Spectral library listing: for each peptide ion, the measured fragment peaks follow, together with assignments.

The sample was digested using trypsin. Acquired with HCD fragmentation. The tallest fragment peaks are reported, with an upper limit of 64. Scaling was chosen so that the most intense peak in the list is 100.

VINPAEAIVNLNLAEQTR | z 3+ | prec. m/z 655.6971
```text
1) 604.304 (100.0) y5
2) 207.112 (93.3)
3) 831.431 (82.8) y7
4) 533.268 (51.6) y4
5) 717.387 (48.7) y6
6) 185.165 (46.2) a2
7) 695.371 (44.6) b7
8) 1058.563 (43.8) y9
9) 1076.600 (40.6)
10) 235.107 (38.8)
11) 369.177 (32.2) int PAEA
12) 818.513 (31.7)
13) 947.554 (31.3)
14) 213.160 (27.8) b2
15) 228.134 (27.3) int IN
16) 294.180 (24.3)
17) 808.458 (23.7) b8
18) 944.515 (20.8) y8
19) 596.303 (20.6)
20) 1157.624 (19.7) y10
21) 634.392 (19.5)
22) 747.478 (19.1)
23) 483.217 (18.9)
24) 814.407 (17.8) y7-NH3
25) 327.202 (17.7) b3
26) 200.139 (16.9) int IN-CO
27) 404.225 (16.8) y3
28) 482.258 (15.7) int PAEAI
29) 407.266 (14.1)
30) 678.344 (13.6) b7-NH3
31) 214.118 (13.3) int VN
32) 1041.531 (12.8) y9-NH3
33) 581.333 (12.4)
34) 298.140 (11.0) int PAE
35) 341.218 (10.5) int LNL
36) 175.119 (10.0) y1
37) 169.097 (9.3) int PA
38) 520.352 (9.3)
39) 1140.602 (9.0) y10-NH3
40) 201.086 (8.8) int AE
41) 147.112 (8.8)
42) 907.527 (8.6) b9
43) 276.166 (8.5) y2
44) 412.182 (8.4) int NPAE
45) 259.093 (8.4)
46) 293.113 (8.2)
47) 624.337 (8.2) b6
48) 842.405 (7.9)
49) 903.459 (7.9)
50) 412.255 (7.8) int LNLA
51) 579.276 (7.4)
52) 241.082 (7.2)
53) 364.150 (7.1)
54) 283.139 (6.9) int NPA
55) 1341.751 (6.9) y12
56) 185.128 (6.9) int AI
57) 454.265 (6.9)
58) 1471.783 (6.8)
59) 927.479 (6.7)
60) 169.133 (6.7)
61) 670.342 (6.4)
62) 428.214 (6.1) int NLAE
63) 212.103 (6.1) int NP
64) 597.298 (5.4)
```
P(correct): 99%